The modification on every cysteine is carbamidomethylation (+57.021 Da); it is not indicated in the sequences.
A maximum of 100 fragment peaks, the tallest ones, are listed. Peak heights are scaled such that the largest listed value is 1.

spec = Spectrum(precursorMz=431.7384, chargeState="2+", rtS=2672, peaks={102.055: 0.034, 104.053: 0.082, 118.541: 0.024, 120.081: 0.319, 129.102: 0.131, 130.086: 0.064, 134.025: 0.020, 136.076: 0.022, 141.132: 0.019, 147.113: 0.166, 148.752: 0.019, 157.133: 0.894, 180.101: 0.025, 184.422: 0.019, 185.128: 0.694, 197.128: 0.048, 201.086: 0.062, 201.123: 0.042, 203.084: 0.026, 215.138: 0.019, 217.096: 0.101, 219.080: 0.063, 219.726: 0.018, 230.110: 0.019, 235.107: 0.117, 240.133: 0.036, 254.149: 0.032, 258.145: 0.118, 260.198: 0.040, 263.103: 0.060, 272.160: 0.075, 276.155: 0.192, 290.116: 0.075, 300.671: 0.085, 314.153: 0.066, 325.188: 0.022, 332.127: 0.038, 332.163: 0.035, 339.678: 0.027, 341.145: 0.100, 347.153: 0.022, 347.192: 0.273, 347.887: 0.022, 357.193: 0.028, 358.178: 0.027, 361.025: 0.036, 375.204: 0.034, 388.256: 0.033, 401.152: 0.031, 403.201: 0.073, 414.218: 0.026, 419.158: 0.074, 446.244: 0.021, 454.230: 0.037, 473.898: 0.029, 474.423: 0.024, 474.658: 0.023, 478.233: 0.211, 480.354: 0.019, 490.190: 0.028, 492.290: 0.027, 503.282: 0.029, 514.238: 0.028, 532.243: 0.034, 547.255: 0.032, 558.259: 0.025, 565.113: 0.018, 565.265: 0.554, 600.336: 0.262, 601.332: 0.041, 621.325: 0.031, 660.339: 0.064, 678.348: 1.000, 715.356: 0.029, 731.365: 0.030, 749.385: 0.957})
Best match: IALSMAEK [0.99]
Modifications: none; Matched intensity: 74%; Source protein: Elongation factor Ts, mitochondrial (EFTS, A0A176WAV9); Residues whose order the peaks leave open: none
Marked peaks:
y6+ 678.348
y7+ 749.385
a2+ 157.133
b2+ 185.128
y5+ 565.265
y3+ 347.192
y4+ 478.233
y2+ 276.155
y1+ 147.113
y1-H2O+ 129.102
y2-H2O+ 258.145
immonium M 104.053
int(SMA) 290.116
int(ALS) 272.160
int(SMAE) 419.158
int(ALSM) 403.201
int(LSM-H2O) 314.153
y1-NH3+ 130.086
y6-H2O+ 660.339
int(SM) 219.080
int(AE) 201.086
int(LS) 201.123
int(MAE) 332.127
int(LSM) 332.163
immonium E 102.055
int(ALS-H2O) 254.149
y5-H2O+ 547.255
y6++ 339.678
int(MA) 203.084

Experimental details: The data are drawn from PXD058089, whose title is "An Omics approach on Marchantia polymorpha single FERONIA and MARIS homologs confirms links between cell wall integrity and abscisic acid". The origin of the sample is Marchantia polymorpha. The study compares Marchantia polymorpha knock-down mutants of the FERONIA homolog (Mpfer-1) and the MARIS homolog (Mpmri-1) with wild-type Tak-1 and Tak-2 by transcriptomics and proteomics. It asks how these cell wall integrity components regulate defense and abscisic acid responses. Experimental condition: run type: fraction series; material: thallus with rhizoids; pooled conditions: Tak-1, Tak-2, Mpfer-1, Mpmri-1; extract: strong cation exchange fractionation; fraction: SCX fraction 5. Proteolysis was carried out with trypsin. The peptide ions were fragmented by HCD; the mass spectrometer was Q Exactive Plus.